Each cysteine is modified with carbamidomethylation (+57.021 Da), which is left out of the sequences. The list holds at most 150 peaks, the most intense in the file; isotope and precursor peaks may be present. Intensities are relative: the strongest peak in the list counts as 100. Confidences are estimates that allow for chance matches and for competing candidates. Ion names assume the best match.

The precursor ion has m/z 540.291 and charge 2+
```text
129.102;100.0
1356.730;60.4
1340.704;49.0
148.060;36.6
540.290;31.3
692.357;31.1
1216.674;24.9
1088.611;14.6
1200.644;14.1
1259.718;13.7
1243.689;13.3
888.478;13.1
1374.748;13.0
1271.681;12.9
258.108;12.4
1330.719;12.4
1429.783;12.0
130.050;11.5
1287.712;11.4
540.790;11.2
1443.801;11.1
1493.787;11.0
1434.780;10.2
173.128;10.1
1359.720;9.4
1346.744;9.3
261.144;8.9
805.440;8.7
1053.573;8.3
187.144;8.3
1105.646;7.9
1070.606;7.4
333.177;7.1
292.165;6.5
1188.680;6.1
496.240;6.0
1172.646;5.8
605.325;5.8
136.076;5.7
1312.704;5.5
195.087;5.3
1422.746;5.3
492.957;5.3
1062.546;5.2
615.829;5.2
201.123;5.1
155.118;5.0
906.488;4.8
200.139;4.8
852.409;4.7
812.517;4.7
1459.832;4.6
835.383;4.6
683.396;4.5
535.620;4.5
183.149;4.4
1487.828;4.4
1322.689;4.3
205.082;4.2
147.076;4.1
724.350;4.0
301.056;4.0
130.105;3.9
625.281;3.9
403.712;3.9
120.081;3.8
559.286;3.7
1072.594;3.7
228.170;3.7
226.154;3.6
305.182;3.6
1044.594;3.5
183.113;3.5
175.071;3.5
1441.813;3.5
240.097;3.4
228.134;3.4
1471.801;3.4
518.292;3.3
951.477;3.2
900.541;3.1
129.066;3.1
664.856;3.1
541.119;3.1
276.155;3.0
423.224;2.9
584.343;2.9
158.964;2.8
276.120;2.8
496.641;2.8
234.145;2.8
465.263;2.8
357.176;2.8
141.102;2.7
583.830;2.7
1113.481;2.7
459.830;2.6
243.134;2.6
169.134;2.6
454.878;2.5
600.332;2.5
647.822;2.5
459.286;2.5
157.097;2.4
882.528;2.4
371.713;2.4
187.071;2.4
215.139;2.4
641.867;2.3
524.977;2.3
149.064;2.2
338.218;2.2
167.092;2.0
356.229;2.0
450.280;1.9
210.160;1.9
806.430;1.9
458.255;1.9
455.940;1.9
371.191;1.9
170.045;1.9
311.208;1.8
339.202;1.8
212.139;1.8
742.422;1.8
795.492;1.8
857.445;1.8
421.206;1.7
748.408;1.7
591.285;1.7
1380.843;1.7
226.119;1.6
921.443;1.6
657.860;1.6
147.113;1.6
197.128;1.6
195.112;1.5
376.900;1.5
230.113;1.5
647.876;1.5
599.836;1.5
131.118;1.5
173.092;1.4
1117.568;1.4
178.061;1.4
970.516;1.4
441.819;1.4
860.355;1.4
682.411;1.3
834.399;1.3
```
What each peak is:
y1-H2O: 130.05
imm. Y: 136.08
y1: 148.06
y1+i: 149.06
y2-H2O: 187.07
y2: 205.08
b2-H2O: 210.16
b2: 228.17
y3: 333.18
b3-H2O: 338.22
b3-NH3: 339.20
b3: 356.23
b8-NH3²⁺: 458.26
y4: 496.24
parent²⁺: 540.29
parent²⁺+i: 540.79
b5: 584.34
y5: 625.28
y6: 724.35
y7-H2O: 834.40
y7-NH3: 835.38
y7: 852.41
y8: 951.48
Top candidate: KVQVEYKGE
ID confidence: fairly high, 90%
Not ruled out: none
Modifications: none; Chemical formula: C48H78N12O16; Matched intensity: 16%; Backbone bonds with an ion: 8 of 8

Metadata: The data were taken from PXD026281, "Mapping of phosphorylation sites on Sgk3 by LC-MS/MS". Sample organism: Homo sapiens. Sample details: strain: HEK 293T cells (expression host); material: purified recombinant Sgk3 protein; extract: GluC digest. Proteins were cut into peptides with Glu-C. The spectra were recorded on Q Exactive. Where isotope peaks gave a fragment's charge, it was converted to its singly charged m/z.